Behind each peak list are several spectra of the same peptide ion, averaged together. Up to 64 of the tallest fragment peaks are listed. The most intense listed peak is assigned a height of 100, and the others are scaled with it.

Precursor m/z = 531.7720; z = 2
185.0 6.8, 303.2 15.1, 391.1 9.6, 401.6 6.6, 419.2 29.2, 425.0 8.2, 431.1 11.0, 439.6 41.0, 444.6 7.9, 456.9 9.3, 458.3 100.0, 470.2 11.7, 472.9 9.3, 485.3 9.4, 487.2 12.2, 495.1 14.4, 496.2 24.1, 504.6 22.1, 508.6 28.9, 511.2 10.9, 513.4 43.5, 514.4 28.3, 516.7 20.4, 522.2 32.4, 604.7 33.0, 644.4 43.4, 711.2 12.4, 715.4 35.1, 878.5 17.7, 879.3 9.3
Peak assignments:
458.3: y4
644.4: y5
715.4: y6
878.5: y7
439.6: y7²⁺
185.0: b2
419.2: b4
Proposed peptide: ALYAWPGER
Estimated probability: 0.99
Other contenders: none
Molecular formula: C50H71N13O13
Monoisotopic mass: 1061.5294 Da
Explained intensity: 41%
Backbone bonds with an ion: 4 of 8
Species: Schizosaccharomyces pombe
Residues whose order the peaks leave open: A1-L2, P6-R9

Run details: The sample is from Schizosaccharomyces pombe. Precursor fragmentation: CID. Fragment m/z values are accurate only to about 0.5.